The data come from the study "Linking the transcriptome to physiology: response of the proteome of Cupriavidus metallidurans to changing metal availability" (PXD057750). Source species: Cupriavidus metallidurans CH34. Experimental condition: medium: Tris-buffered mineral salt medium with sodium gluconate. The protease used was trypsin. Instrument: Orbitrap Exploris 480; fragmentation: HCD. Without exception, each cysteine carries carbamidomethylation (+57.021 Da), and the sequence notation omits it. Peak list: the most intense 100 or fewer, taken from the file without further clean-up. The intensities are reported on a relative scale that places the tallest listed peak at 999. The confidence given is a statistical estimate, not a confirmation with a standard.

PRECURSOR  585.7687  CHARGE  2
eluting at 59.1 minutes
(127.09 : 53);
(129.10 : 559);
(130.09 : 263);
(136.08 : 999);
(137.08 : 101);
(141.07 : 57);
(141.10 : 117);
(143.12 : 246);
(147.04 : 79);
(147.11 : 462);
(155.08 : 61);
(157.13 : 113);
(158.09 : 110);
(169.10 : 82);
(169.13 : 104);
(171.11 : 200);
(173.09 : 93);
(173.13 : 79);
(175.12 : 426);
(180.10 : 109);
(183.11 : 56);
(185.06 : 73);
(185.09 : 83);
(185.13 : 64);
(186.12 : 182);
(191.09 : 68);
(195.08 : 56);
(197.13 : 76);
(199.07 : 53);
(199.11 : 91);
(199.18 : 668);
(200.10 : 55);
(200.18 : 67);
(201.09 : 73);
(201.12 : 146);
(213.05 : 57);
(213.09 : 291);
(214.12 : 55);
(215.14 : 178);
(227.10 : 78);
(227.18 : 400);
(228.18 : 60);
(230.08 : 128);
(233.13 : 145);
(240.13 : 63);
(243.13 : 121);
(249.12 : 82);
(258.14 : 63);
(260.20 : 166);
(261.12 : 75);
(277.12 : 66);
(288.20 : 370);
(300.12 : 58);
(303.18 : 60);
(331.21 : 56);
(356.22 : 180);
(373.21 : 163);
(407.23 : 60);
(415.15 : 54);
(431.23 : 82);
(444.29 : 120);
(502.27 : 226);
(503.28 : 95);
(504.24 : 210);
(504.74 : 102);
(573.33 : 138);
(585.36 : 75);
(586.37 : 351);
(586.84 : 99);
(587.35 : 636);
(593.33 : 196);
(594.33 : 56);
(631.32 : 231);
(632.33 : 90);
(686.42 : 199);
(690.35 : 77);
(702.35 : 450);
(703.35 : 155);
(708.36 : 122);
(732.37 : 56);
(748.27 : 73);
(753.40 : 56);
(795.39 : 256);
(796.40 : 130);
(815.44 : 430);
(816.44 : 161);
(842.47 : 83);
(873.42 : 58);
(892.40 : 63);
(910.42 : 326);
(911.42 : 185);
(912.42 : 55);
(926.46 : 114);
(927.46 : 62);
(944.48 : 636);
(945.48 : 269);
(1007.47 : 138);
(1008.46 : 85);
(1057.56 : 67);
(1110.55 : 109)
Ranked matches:
* YPDSN(deam)GFELK [99%]
PTMs: deamidation on N5
Formula: C53H75N11O19
Error: -1.0 ppm
Share of listed intensity explained: 29%
Bond coverage: 7 of 9
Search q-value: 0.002
Protein match: Histidinol-phosphate aminotransferase (hisC, Q1LQH3)
Location: 72-81
Order not shown by the fragments: G6-E8
Ions assigned:
- y1, 147.11
- y2, 260.20
- y5, 593.33
- y6, 708.36
- y7, 795.39
- y8, 910.42
- y9, 1007.47
- y9^2, 504.24
- b2, 261.12
- y1-H2O, 129.10
- y1-NH3, 130.09
- y6-H2O, 690.35
- y8-H2O, 892.40
- a2, 233.13
- int PDS, 300.12
- int PDSN(deam), 415.15
- imm Y, 136.08
- imm Y iso1, 137.08
- y9^2 iso1, 504.74
- y7 iso1, 796.40
- y8 iso1, 911.42
- y8 iso2, 912.42